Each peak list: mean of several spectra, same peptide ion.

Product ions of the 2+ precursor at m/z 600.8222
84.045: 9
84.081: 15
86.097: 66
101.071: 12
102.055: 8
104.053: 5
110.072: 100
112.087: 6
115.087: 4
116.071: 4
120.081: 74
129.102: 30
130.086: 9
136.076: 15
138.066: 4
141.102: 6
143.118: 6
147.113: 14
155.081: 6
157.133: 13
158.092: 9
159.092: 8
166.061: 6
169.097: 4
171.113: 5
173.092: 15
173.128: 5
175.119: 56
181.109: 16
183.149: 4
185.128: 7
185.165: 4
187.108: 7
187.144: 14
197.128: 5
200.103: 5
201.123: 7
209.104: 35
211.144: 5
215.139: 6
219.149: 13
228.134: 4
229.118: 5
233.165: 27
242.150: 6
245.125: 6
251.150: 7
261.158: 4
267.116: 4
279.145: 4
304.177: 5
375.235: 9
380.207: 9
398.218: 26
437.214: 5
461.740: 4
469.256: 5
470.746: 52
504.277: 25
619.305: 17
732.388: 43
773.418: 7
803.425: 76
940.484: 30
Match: FIHALDELSR (0.99)
Modifications: none
Cleavages seen: 7 of 9
Order not shown by the fragments: F1-I2, L8-S9
Peaks accounted for: 110.072 [Imm-H], 803.425 [y7], 120.081 [Imm-F], 86.097 [Imm-L/I], 175.119 [y1], 470.746 [y8^2], 732.388 [y6], 209.104 [internal HA], 940.484 [y8], 233.165 [a2], 398.218 [b3], 504.277 [y4], 619.305 [y5], 181.109 [internal HA-CO], 157.133 [internal AL-CO], 158.092 [y1-NH3], 380.207 [b3-H2O], 84.045 [Imm-E-H2O], 375.235 [y3], 102.055 [Imm-E], 251.150 [internal IH], 201.123 [internal LS], 185.128 [internal AL], 112.087 [Imm-R-NH3], 245.125 [y2-NH3], 469.256 [b4], 229.118 [internal LD], 437.214 [internal HALD], 173.128 [internal LS-CO], 461.740 [y8-H2O^2], 261.158 [b2]

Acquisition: Sample organism: Escherichia coli. Method used for fragmentation: HCD.